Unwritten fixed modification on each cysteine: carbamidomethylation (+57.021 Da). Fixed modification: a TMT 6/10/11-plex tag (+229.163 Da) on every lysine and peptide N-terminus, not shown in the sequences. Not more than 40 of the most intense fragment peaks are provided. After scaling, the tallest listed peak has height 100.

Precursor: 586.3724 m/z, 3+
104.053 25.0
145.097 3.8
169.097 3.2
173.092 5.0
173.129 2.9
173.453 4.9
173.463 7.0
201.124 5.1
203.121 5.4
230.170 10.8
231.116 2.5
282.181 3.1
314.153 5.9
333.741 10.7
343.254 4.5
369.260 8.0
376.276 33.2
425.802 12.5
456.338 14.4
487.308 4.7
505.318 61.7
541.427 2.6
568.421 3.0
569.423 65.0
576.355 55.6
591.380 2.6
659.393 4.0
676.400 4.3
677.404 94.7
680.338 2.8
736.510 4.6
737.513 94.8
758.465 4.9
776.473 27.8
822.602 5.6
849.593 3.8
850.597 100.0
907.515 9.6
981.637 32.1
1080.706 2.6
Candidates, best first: {"ILIPALMVTAEK": "99%"}
Calculated mass: 1756.0938 Da; Error: +0.9 ppm; Matched intensity: 91%; Backbone bonds with an ion: 10 of 11; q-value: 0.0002
Ion assignments:
- 376.276: y1
- 505.318: y2
- 576.355: y3
- 677.404: y4
- 776.473: y5
- 907.515: y6
- 343.254: b1
- 456.338: b2
- 569.423: b3
- 737.513: b5
- 850.597: b6
- 981.637: b7
- 1080.706: b8
- 487.308: y2-H2O
- 659.393: y4-H2O
- 758.465: y5-H2O
- 541.427: a3
- 822.602: a6
- 145.097: int TA-CO
- 169.097: int PA
- 173.092: int TA
- 173.129: int VT-CO
- 201.124: int VT
- 203.121: int MV-CO
- 231.116: int MV
- 282.181: int IPA
- 104.053: M immonium
- 230.170: tag ion

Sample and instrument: The specimen is from Homo sapiens. Experimental condition: material: sperm from semen; clinical group: normal. The sample was digested using trypsin. Instrument = Orbitrap Fusion; fragmentation = HCD.